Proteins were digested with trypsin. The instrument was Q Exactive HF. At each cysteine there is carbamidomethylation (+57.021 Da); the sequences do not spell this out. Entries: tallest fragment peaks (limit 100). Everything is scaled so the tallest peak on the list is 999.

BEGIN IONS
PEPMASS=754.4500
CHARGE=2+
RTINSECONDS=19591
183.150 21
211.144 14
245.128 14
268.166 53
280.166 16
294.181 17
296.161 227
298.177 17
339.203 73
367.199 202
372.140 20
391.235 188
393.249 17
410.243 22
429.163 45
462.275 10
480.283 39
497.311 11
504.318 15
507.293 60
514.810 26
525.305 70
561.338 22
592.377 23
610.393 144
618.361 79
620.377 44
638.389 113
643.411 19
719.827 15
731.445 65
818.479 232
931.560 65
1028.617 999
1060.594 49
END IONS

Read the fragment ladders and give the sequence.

The 2+ precursor ion, m/z 754.4500, has neutral mass 1506.885 Da.

y ions: C-terminus first, starting mass water plus a proton (19.018):
y2 294.181: +275.163 = possibly F + K
y3 391.235: +97.054 = P
y4 504.318: +113.083 = L/I
y5 561.338: +57.020 = G
y6 618.361: +57.023 = G
y7 731.445: +113.084 = L/I
y8 818.479: +87.034 = S
y9 931.560: +113.081 = L/I
y10 1028.617: +97.057 = P
Step from the last y ion to MH+: 479.28 = unidentified residues

Series: b; read from: N-terminus; start: a proton (1.007):
b 296.161: +295.154 = unidentified residues
b 367.199: +71.038 = A
b 480.283: +113.084 = L/I

The steps fix <gap 295.154>ALPLSLGGLP<gap 275.163>, where a mass stands for residues that they leave open. Mass does not tell L from I, so L stands for either.

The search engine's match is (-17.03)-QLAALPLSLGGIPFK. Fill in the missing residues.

The gap of 295.154 is (-17.03)-QLA, calculated 295.153.
The gap of 275.163 is FK, calculated 275.163.
Calculated mass 1506.881 Da; observed 1506.885 Da.

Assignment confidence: high
Assigned peaks:
mz,ion
294.181,y2 +FK
391.235,y3 +P
504.318,y4 +I
561.338,y5 +G
618.361,y6 +G
731.445,y7 +L
818.479,y8 +S
931.560,y9 +L
1028.617,y10 +P
514.810,y10++
296.161,b3 +(-17.03)-QLA
367.199,b4 +A
480.283,b5 +L
462.275,b5-H2O
268.166,a3
339.203,a4
183.150,LP-CO internal
211.144,LP internal
245.128,PF internal
280.166,PLS-H2O internal
298.177,PLS internal
525.305,PLSLGG internal